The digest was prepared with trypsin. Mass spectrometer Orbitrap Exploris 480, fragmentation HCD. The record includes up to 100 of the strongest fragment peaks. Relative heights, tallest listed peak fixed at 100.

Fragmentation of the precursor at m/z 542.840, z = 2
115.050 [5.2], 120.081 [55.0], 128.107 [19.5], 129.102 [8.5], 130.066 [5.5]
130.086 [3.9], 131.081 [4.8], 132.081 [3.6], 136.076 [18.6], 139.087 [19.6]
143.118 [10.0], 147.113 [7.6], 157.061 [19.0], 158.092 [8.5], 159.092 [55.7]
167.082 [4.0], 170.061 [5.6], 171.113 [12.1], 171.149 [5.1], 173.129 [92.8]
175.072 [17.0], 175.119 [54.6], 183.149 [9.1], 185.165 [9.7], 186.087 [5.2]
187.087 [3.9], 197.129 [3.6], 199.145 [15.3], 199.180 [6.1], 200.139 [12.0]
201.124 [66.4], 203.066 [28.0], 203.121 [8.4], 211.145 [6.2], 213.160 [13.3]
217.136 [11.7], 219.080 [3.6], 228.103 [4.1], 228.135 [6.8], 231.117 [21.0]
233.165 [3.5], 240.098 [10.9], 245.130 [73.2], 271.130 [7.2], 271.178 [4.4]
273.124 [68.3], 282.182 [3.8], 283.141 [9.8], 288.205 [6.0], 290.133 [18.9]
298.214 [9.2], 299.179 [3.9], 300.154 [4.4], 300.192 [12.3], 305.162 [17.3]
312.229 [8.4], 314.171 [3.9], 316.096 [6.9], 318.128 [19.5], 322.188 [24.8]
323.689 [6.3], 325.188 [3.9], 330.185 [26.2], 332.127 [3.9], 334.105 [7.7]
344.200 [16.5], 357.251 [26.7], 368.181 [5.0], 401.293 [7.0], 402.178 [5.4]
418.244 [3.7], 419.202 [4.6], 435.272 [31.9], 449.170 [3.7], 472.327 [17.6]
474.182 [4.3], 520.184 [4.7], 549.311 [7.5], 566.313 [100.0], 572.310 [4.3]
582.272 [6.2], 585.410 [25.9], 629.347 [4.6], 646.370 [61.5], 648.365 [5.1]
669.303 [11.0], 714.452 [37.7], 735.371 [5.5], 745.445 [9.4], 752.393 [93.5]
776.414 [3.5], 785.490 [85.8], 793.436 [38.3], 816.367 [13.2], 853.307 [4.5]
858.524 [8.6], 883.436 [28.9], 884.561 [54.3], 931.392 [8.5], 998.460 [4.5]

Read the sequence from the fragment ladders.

For the precursor at m/z 542.840 in charge state 2+, the neutral mass is 1083.665 Da.

y series | from C-terminus | start H2O + H+ (19.018):
y1 175.119: +156.101 = R
y2 288.205: +113.086 = L/I
y4 472.327: +184.122 = a gap that could be A + L/I
y5 585.410: +113.083 = L/I
y6 714.452: +129.042 = E
y7 785.490: +71.038 = A
y8 884.561: +99.071 = V
End of the y ladder to MH+: 200.11 = a gap that could be L/I + S, or T + V

For the b series, read from the N-terminus and start from a proton (1.007):
b2 201.124: +200.117 = a gap that could be L/I + S, or T + V
b3 300.192: +99.068 = V

What the steps support is {200.117}VAEL{184.122}LR; they leave the rest open. Mass does not tell L from I, so L stands for either.

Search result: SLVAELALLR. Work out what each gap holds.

Gap 200.117 -> SL (200.116)
Gap 184.122 -> AL (184.121)
Whole peptide: calculated 1083.665 Da, measured 1083.665.

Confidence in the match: high
Ion assignments:
* 158.092 = y1-NH3
* 173.129 = a2
* 175.119 = y1
* 201.124 = b2
* 271.178 = y2-NH3
* 282.182 = b3-H2O
* 288.205 = y2
* 298.214 = internal LAL
* 300.154 = internal VAE
* 300.192 = b3
* 314.171 = internal AEL
* 472.327 = y4
* 585.410 = y5
* 714.452 = y6
* 785.490 = y7
* 884.561 = y8
Probably mixed in: SDMWMIFR/2 at m/z 543.25, with b2 203.066, y2 322.188, b3 334.105, y3 435.272, b4 520.184, y4 566.313, y5 752.393, y6 883.436, y7 998.460